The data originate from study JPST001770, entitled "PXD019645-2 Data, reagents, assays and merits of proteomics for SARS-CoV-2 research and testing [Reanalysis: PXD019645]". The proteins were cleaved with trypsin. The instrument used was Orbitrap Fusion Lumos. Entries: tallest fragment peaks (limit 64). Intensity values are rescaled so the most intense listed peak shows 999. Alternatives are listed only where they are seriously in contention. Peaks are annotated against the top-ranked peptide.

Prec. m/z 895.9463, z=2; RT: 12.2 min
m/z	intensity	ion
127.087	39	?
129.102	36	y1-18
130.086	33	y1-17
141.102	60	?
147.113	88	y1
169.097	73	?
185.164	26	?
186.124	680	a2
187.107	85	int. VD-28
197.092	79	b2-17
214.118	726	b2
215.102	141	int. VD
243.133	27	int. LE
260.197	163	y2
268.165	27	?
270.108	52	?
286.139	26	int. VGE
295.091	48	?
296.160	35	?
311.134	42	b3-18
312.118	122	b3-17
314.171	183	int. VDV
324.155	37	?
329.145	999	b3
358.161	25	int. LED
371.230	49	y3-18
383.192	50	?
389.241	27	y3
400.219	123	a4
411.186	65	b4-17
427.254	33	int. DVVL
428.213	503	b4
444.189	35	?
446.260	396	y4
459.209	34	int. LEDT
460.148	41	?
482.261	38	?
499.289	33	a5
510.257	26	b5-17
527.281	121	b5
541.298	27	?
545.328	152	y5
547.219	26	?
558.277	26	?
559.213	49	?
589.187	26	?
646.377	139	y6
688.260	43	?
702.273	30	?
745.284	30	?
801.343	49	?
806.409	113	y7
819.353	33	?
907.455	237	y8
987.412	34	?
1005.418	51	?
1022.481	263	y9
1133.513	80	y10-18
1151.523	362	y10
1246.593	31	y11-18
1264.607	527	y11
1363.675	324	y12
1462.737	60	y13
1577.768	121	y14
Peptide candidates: {"NVDVVLEDTC(cam)TVGEIK": "99%"}
Mods: carbamidomethylation on C10
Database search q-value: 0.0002
Observed mass: 1789.878 Da
Stretches of unproven order: N1-V2